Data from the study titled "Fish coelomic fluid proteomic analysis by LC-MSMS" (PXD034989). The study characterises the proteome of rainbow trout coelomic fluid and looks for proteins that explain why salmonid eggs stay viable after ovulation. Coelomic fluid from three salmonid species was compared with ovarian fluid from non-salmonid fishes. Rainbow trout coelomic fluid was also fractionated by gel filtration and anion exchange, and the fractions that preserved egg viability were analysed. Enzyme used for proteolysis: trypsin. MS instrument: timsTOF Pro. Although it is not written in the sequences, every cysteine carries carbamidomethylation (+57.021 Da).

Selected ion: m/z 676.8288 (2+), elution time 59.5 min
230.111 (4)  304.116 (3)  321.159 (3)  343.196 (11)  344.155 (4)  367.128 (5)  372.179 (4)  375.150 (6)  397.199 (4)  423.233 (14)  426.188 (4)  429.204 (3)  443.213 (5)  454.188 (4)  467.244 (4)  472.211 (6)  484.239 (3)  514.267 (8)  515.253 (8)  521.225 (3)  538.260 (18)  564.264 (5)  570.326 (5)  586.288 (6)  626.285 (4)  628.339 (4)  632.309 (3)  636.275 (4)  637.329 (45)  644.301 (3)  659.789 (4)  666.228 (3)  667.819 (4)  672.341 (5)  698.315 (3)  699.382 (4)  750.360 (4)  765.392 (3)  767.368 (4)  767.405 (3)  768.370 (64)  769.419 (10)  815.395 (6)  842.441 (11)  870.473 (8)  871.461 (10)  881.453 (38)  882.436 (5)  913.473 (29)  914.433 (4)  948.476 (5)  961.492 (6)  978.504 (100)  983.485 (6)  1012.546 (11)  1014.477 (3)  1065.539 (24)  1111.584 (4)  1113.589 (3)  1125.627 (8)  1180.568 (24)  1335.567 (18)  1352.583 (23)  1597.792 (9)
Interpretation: ATDSPLMVDTFR
Certainty: 50%
Alternative assignments: ATDSPIMVDTFR - 50%
Neutral mass: 1351.643 Da
Annotated peaks (top candidate): y3 (423.233) | y4 (538.260) | y5 (637.329) | y6 (768.370) | y7 (881.453) | y8 (978.504) | y9 (1065.539) | y10 (1180.568) | b4 (375.150) | b8 (815.395) | y6-H2O (750.360) | y11-H2O^2+ (632.309) | b5-H2O (454.188) | b7-H2O (698.315) | parent-H2O^2+ (667.819) | internal-TDS (304.116)